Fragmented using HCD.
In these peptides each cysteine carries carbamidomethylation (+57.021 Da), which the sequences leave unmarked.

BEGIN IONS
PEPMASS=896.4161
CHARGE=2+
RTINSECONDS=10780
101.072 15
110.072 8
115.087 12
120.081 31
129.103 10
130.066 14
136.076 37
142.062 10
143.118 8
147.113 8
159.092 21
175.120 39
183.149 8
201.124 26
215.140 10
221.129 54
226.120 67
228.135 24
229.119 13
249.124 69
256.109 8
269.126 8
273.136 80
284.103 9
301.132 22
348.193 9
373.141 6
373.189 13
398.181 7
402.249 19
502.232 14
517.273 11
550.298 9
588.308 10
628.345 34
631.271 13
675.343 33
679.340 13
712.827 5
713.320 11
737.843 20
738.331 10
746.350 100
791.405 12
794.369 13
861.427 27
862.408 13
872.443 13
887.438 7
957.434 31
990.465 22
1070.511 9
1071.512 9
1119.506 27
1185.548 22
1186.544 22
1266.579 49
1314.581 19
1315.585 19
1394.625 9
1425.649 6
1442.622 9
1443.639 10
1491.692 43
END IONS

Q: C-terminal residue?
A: R (arginine).

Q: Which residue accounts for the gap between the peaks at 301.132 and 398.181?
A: A residue mass of 97.053, that of proline (P), matches the observed gap of 97.049.

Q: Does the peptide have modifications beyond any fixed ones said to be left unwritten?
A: The answer is no.

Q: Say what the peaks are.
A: 175.120 (y1 +R), 402.249 (y3 +LN), 517.273 (y4 +D), 588.308 (y5 +A), 675.343 (y6 +S), 861.427 (y7 +W), 990.465 (y8 +E), 1119.506 (y9 +E), 1266.579 (y10 +F), 1394.625 (y11 +Q), 1491.692 (y12 +P), 746.350 (y12^2), 301.132 (b2 +NW), 398.181 (b3 +P), 737.843 (y12-NH3^2), 284.103 (b2-NH3), 273.136 (a2), 201.124 (internal-DL-CO), 226.120 (internal-PQ), 228.135 (internal-LN), 229.119 (internal-DL), 373.189 (internal-PQF), 502.232 (internal-PQFE), 631.271 (internal-PQFEE), 101.072 (Q immonium), 120.081 (F immonium), 159.092 (W immonium)

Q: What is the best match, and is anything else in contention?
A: NWPQFEEWSADLNR - 99%

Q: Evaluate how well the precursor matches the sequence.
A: The expected m/z is 896.4079, making the error +9.1 ppm.

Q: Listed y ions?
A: y1, y3, y4, y5, y6, y7, y8, y9, y10, y11 and y12.